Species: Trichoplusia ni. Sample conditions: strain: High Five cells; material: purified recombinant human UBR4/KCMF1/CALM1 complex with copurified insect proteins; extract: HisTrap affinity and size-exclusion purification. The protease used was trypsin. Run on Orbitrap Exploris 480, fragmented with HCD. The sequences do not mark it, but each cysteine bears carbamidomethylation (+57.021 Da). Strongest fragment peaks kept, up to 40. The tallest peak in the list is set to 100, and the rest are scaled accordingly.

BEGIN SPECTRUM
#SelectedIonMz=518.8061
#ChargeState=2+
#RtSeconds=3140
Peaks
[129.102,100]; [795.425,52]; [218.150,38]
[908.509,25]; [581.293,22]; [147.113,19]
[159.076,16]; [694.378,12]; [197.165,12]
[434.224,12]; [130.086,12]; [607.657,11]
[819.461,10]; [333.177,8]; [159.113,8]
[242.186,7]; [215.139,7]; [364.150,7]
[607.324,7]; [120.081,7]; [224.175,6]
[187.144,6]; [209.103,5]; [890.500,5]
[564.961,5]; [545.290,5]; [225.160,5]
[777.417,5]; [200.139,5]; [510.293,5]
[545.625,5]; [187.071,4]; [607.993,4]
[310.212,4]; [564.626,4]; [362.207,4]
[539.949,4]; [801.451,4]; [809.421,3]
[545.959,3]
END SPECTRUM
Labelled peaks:
129.102,y1-H2O+
795.425,y7+
218.150,y2+
908.509,y8+
581.293,y5+
147.113,y1+
159.076,DA-CO internal
694.378,y6+
434.224,y4+
130.086,y1-NH3+
819.461,b7+
333.177,y3+
242.186,b2+
215.139,LT internal
364.150,FTD internal
120.081,imm(F)
224.175,b2-H2O+
187.144,LT-CO internal
209.103,y4-NH3++
890.500,b8+
225.160,b2-NH3+
777.417,y7-H2O+
200.139,y2-H2O+
510.293,precursor-NH3++
187.071,DA internal
362.207,TIF internal
801.451,b7-H2O+
Candidate sequences:
#1 KLTIFTDAK [99%]
Mods: none
Elemental formula: C48H81N11O14
Calculated mass: 1035.5964 Da
Explained intensity: 85%
Bonds covered: 8 of 8
Taxon: Trichoplusia ni
Neutral mass: 1035.598 Da
Residues the ladder does not order: none